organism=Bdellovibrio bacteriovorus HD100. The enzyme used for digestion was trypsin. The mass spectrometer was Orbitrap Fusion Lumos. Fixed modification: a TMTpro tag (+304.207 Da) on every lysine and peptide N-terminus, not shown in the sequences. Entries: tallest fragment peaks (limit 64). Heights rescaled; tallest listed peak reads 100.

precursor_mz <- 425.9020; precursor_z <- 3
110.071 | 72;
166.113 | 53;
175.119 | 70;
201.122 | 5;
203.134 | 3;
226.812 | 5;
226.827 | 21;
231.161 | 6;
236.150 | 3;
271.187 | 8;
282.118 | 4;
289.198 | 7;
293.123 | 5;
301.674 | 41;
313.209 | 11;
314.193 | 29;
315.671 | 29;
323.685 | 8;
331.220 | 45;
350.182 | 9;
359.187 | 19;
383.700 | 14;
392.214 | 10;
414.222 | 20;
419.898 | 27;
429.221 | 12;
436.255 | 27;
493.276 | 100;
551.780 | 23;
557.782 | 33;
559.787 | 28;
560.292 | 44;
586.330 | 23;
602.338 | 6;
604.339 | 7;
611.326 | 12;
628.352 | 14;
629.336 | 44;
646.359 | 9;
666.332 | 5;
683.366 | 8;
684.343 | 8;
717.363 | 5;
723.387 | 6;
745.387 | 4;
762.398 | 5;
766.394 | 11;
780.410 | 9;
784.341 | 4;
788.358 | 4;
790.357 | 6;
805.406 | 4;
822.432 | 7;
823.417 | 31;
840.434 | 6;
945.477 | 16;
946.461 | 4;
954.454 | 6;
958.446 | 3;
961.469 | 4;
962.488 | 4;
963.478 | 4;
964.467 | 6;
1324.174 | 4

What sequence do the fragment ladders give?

Precursor record: m/z 425.9020 | charge 3+ | neutral mass 1274.684 Da.

y series, read from the C-terminus, beginning at water plus a proton (19.018):
y1 175.119: +156.101 = R
y2 331.220: +156.101 = R
y ion 646.359: +315.139 = a gap that may be E + W (this step gives no order)
Beyond the last y ion, up to the whole peptide (MH+): 629.33 = an open gap

Here is the b series, read from the N-terminus and starting from a proton (1.007):
b1 436.255: +435.248 = M with the terminal +304.21
b2 493.276: +57.021 = G
b4 717.363: +224.087 = a gap that may be H + S (this step gives no order)
b6 945.477: +228.114 = a gap that may be D + L/I, or E + V (this step gives no order)
Remaining mass between the last b ion and MH+ - H2O: 312.20 = maybe R + R

Given the precursor mass, the b ion at 493.276 and the y ion at 646.359 break bonds that are 137.06 apart: H
Given the precursor mass, the b ion at 717.363 and the y ion at 646.359 break bonds that are 87.02 apart: S

So far the sequence reads MGHS<228.114>RR, with masses in place of the unread parts.

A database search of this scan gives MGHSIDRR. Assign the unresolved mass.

ID weighs 228.111, for the gap of 228.114.
The whole peptide comes to 1274.684 Da, against 1274.684 measured.

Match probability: 0.99
Fragment ions: 110.071 immonium H | 166.113 y2²⁺ | 175.119 y1 | 201.122 internal SI | 282.118 internal GHS | 313.209 y2-H2O | 314.193 y2-NH3 | 315.671 b3²⁺ | 323.685 y5²⁺ | 331.220 y2 | 350.182 b4-H2O²⁺ | 359.187 b4²⁺ | 383.700 y6-NH3²⁺ | 392.214 y6²⁺ | 419.898 precursor-H2O³⁺ | 429.221 y3-NH3 | 436.255 b1 | 493.276 b2 | 602.338 a3 | 628.352 y5-H2O | 629.336 y5-NH3 | 646.359 y5 | 717.363 b4 | 766.394 y6-NH3 | 822.432 y7-H2O | 823.417 y7-NH3 | 945.477 b6